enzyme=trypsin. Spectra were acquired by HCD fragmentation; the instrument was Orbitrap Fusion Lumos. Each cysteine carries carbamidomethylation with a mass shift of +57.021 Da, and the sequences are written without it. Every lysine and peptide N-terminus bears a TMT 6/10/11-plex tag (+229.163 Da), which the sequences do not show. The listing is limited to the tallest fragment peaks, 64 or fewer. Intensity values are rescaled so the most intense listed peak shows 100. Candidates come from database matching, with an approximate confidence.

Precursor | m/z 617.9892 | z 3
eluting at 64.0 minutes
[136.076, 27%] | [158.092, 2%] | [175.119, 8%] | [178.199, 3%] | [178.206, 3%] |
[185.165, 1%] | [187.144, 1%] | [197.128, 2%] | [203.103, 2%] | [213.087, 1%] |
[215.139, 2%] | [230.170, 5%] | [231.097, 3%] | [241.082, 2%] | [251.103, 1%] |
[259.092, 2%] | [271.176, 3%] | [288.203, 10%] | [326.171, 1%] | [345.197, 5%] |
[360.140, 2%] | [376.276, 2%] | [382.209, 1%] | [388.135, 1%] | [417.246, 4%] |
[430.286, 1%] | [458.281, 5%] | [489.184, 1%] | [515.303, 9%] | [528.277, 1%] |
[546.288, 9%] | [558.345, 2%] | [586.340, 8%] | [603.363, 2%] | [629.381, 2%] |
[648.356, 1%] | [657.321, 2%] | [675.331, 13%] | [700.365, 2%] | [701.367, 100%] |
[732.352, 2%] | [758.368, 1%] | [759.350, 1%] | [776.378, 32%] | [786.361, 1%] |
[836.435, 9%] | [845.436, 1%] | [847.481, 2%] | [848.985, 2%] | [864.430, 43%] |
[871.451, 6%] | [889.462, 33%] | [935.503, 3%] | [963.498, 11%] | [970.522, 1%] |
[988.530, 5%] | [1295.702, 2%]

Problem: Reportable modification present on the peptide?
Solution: No modifications to list.

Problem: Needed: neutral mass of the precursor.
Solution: Multiplying (m/z − 1.00728) by 3 gives a neutral mass of 1850.946 Da.

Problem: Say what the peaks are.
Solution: 175.119 y1; 288.203 y2; 417.246 y3; 546.288 y4; 675.331 y5; 776.378 y6; 889.462 y7; 988.530 y8; 345.197 b1; 458.281 b2; 515.303 b3; 586.340 b4; 701.367 b5; 864.430 b6; 963.498 b7; 158.092 y1-NH3; 271.176 y2-NH3; 528.277 y4-H2O; 657.321 y5-H2O; 758.368 y6-H2O; 759.350 y6-NH3; 871.451 y7-H2O; 970.522 y8-H2O; 430.286 a2; 558.345 a4; 836.435 a6; 935.503 a7; 187.144 LT-CO internal; 197.128 LT-H2O internal; 203.103 TE-CO internal; 213.087 TE-H2O internal; 215.139 LT internal; 231.097 TE internal; 241.082 EE-H2O internal; 259.092 EE internal; 360.140 TEE internal; 388.135 EEE internal; 489.184 TEEE internal; 136.076 immonium Y; 230.170 whole tag

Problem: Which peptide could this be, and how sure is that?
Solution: DLGADYVLTEEELR
Est. probability: 0.99

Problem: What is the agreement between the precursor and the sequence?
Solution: With a calculated m/z of 617.9894, the error comes to -0.4 ppm.

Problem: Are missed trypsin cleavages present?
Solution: Missed sites: 0.